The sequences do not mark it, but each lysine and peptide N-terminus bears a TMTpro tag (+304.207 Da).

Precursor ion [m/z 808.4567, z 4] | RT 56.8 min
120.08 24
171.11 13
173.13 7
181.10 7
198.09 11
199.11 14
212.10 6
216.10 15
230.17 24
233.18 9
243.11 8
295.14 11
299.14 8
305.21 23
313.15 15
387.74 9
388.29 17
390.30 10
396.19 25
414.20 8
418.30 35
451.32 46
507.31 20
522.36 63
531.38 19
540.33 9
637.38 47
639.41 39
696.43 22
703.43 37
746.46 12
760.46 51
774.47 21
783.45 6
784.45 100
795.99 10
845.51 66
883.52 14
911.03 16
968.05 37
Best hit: LIGDAAKNQVAMNPTNTVFDAK
Reliability: 99%
Not ruled out: -
PTMs: only the fixed ones; Calculated mass: 3229.7951 Da; Error: +0.8 ppm; Share of listed intensity explained: 83%; Protein's organism: Homo sapiens; Precursor neutral mass: 3229.798 Da; Order not fixed by the main ion series: G3-D4, V10-M12, P14-T17
Fragment matches:
- 451.32: y1
- 522.36: y2
- 637.38: y3
- 784.45: y4
- 883.52: y5
- 418.30: b1
- 531.38: b2
- 703.43: b4
- 774.47: b5
- 845.51: b6
- 639.41: b7++
- 696.43: b8++
- 760.46: b9++
- 911.03: b12++
- 968.05: b13++
- 390.30: a1
- 171.11: int IG
- 181.10: int PT-H2O
- 198.09: int TN-H2O
- 199.11: int PT
- 212.10: int NP
- 216.10: int TN
- 243.11: int NQ
- 295.14: int NPT-H2O
- 313.15: int NPT
- 414.20: int PTNT
- 120.08: imm(F)
- 305.21: cleaved tag

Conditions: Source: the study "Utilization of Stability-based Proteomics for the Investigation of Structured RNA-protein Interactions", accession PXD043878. In terms of species, the sample is from Homo sapiens. Experimental condition: strain: LNCaP; material: nuclear lysate. Protein cleavage by trypsin. How were the spectra acquired? On Orbitrap Exploris 480, using HCD.